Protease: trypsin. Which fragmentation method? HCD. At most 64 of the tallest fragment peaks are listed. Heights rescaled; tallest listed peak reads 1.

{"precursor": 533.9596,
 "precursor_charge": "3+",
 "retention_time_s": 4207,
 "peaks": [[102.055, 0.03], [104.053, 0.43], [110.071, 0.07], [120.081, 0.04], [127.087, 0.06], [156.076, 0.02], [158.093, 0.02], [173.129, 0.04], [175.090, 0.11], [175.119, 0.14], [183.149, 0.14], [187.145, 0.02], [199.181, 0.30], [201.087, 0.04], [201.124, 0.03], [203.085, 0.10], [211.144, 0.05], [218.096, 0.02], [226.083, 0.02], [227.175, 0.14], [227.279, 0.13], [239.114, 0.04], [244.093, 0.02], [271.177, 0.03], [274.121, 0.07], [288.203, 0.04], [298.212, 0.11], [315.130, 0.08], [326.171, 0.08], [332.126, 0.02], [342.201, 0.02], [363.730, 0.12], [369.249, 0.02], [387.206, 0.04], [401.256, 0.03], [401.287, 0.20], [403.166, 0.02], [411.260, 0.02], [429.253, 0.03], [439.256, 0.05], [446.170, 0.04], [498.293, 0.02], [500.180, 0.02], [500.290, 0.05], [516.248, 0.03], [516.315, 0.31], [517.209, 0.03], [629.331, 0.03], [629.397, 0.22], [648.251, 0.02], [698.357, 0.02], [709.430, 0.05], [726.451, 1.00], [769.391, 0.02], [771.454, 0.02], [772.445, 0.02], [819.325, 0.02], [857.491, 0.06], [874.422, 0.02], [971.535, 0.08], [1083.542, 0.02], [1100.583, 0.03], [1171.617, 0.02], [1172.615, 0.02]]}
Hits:
- LIAMAENMPIDILR: 99%
Modified residues: none
Formula: C70H122N18O20S2
Calculated monoisotopic mass: 1598.8524 Da
Precursor error: +2.8 ppm
Cleavages seen: 12 of 13
Order taken from the database: none
What each peak is:
ion	m/z
Imm-E	102.055
Imm-M	104.053
y1-NH3	158.093
internal AM-CO	175.090
y1	175.119
internal PI-CO	183.149
a2	199.181
internal AE	201.087
internal AM	203.085
internal PI	211.144
internal EN-H2O	226.083
b2	227.175
internal EN	244.093
y2-NH3	271.177
internal AMA	274.121
y2	288.203
b3	298.212
internal AEN	315.130
internal PID	326.171
internal MAE	332.126
internal IDI	342.201
y6++	363.730
internal IAMA	387.206
a4	401.256
y3	401.287
internal AMAE	403.166
b4	429.253
internal PIDI	439.256
internal MAEN	446.170
b5	500.290
y4	516.315
b6	629.331
y5	629.397
y6-NH3	709.430
y6	726.451
y7	857.491
b8	874.422
y8	971.535
y9-NH3	1083.542
y9	1100.583
y10	1171.617
y10 iso1	1172.615